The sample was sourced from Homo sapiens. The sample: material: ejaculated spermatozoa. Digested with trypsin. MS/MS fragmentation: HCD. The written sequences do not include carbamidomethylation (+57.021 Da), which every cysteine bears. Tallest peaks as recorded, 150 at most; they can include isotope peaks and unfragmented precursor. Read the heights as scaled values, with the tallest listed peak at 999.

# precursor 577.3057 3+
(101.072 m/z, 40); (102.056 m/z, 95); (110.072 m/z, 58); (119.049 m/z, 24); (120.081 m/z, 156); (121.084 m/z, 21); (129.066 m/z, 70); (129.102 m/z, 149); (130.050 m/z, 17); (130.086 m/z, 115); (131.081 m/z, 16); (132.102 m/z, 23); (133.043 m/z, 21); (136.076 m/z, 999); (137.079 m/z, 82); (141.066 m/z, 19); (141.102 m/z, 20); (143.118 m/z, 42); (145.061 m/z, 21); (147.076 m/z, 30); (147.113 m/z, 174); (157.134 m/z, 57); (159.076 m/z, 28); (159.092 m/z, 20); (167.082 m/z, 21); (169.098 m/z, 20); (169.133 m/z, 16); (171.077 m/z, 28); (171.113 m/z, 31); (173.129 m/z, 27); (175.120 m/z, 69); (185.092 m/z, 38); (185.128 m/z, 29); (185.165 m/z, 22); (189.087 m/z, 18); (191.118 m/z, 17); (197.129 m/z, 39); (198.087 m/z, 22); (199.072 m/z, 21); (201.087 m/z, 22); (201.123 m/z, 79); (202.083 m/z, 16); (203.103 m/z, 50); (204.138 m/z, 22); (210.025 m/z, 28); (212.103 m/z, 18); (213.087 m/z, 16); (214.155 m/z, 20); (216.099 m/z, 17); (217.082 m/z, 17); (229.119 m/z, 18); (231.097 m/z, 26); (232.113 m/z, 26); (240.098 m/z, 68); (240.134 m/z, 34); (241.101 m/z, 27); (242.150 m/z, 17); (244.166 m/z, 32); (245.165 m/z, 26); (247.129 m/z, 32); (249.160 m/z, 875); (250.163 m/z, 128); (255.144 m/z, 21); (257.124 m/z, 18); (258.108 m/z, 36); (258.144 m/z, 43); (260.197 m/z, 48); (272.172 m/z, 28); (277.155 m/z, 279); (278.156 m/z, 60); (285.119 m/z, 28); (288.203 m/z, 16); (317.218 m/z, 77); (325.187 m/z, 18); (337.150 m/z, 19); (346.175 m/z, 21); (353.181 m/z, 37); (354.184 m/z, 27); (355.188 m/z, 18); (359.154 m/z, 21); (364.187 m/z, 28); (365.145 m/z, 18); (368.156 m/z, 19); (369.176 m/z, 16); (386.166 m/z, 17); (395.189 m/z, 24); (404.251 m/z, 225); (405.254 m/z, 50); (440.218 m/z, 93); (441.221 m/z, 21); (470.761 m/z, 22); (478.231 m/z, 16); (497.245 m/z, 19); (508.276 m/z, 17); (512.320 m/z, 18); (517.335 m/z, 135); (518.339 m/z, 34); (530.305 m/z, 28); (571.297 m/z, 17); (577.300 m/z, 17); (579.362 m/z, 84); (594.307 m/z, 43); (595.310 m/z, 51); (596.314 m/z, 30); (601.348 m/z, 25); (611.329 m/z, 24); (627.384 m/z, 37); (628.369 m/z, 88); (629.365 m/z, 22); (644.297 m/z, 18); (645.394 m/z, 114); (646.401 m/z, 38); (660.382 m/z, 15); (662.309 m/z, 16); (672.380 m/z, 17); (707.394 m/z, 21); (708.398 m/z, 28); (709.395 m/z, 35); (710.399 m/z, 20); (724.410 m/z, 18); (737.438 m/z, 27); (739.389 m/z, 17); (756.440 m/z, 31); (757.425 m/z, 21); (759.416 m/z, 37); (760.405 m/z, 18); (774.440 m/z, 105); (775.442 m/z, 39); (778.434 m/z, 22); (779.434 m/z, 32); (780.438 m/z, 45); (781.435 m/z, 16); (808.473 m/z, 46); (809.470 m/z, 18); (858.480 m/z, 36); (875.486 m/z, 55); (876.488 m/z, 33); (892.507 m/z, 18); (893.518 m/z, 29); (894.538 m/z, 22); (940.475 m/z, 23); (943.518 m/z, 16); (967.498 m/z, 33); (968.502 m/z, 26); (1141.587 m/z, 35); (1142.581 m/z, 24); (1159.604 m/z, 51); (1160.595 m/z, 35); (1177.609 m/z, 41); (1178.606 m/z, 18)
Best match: YIYISGGTTEQISGLK
P(correct): 99%
Mods: none
Chemical formula: C78H124N18O26
Calculated mass: 1728.8934 Da
Mass error: +1.1 ppm
Share of listed intensity explained: 66%
Bond coverage: 11 of 15
Protein: Calicin (CCIN, Q13939)
Taxon: Homo sapiens
Annotation:
147.113,y1
260.197,y2
317.218,y3
404.251,y4
517.335,y5
645.394,y6
774.440,y7
875.486,y8
1177.609,y12
277.155,b2
440.218,b3
129.102,y1-H2O
130.086,y1-NH3
627.384,y6-H2O
628.369,y6-NH3
508.276,y10-H2O++
1159.604,y12-H2O
249.160,a2
571.297,precursor-H2O+++
131.081,int. GT-CO
141.066,int. GT-H2O
143.118,int. GL-CO
145.061,int. SG
159.076,int. GT
171.113,int. GL
173.129,int. IS-CO
185.092,int. TT-H2O
198.087,int. GGT-H2O
201.123,int. IS
202.083,int. SGG
203.103,int. TT
213.087,int. TE-H2O
214.155,int. QI-CO
216.099,int. GGT
231.097,int. TE
240.098,int. EQ-H2O
240.134,int. ISG-H2O
242.150,int. QI
258.108,int. EQ
258.144,int. ISG
346.175,int. YIS-H2O
359.154,int. TEQ
364.187,int. YIS
101.072,Imm-Q
102.056,Imm-E
136.076,Imm-Y
137.079,Imm-Y 13C
241.101,int. EQ-H2O 13C
250.163,a2 13C
278.156,b2 13C
405.254,y4 13C
441.221,b3 13C
518.339,y5 13C
646.401,y6 13C
775.442,y7 13C
876.488,y8 13C
1178.606,y12 13C